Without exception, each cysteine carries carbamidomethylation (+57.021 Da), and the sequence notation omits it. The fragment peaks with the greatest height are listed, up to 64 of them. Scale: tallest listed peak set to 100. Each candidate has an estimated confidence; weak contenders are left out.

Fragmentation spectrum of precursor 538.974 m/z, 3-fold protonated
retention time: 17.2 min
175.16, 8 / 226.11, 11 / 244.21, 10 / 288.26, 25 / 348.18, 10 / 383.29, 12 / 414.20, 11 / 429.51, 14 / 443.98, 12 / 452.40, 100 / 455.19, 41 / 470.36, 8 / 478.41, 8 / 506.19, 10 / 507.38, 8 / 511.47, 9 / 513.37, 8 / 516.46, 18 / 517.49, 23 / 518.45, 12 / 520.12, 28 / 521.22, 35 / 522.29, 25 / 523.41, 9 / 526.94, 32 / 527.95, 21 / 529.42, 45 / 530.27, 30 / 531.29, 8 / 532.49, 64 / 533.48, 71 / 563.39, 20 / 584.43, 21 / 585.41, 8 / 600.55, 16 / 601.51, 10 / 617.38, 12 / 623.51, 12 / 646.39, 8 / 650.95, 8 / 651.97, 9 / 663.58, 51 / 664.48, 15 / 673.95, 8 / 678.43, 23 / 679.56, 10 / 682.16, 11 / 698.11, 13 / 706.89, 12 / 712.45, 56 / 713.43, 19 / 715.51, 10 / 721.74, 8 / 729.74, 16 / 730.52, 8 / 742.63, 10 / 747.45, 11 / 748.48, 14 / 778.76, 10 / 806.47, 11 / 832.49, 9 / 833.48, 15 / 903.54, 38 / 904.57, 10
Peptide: RILSNKPQDFQIR, probability 0.99
Share of listed intensity explained: 35% | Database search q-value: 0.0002 | Taxon: Equus caballus | Measured neutral mass: 1613.900 Da | Order not shown by the fragments: R1-L3
Annotated peaks: 175.16: y1 | 288.26: y2 | 383.29: b3 | 452.40: y7^2 | 470.36: b4 | 516.46: y8^2 | 526.94: b9^2 | 563.39: y4 | 584.43: b5 | 585.41: b5 isotope | 600.55: b10^2 | 678.43: y5 | 679.56: y5 isotope | 712.45: b6 | 713.43: b6 isotope | 806.47: y6 | 903.54: y7 | 904.57: y7 isotope

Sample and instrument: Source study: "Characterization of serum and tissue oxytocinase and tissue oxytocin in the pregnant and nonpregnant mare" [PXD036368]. Sample: Equus caballus. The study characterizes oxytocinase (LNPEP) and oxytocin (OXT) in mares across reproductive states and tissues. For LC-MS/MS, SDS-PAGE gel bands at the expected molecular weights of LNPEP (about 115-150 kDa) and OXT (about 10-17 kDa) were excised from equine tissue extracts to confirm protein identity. The digesting enzyme was trypsin. Which instrument? Orbitrap Fusion. MS2 resolution: low (0.5 m/z tolerance).